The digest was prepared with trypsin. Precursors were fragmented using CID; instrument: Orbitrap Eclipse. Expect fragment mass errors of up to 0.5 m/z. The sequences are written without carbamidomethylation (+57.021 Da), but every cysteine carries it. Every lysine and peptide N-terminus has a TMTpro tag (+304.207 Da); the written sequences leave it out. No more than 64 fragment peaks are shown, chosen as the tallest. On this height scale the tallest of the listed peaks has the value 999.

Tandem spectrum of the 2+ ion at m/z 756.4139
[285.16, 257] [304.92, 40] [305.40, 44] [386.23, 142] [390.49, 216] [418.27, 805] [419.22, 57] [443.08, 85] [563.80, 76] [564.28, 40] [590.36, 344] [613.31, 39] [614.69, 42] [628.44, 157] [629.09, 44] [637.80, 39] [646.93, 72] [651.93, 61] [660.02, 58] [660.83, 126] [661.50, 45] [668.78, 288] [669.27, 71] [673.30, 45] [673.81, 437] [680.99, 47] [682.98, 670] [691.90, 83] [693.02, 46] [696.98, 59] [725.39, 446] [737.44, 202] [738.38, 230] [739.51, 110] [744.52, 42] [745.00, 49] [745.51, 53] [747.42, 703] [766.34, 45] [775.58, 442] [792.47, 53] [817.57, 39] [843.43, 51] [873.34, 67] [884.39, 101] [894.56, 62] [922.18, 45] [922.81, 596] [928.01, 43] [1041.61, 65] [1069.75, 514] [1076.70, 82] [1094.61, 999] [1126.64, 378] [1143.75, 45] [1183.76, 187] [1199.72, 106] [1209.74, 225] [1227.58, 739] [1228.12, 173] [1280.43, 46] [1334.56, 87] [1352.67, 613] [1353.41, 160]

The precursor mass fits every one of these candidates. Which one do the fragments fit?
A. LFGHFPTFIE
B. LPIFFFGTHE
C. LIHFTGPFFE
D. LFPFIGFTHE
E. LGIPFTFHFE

It's B: LPIFFFGTHE.

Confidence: 99%
Annotated peaks:
* 1094.61 = y9
* 418.27 = b1
* 747.42 = precursor-H2O++
* 682.98 = b9++
* 922.81 = b5
* 1069.75 = b6
* 775.58 = b4
* 1126.64 = b7
* 590.36 = y5
* 285.16 = y2
* 1209.74 = b8-H2O
* 390.49 = a1
* 737.44 = y6
* 628.44 = b3
* 386.23 = y3
* 884.39 = y7
* 443.08 = y7++ or y4
* 894.56 = a5
* 419.22 = b1 13C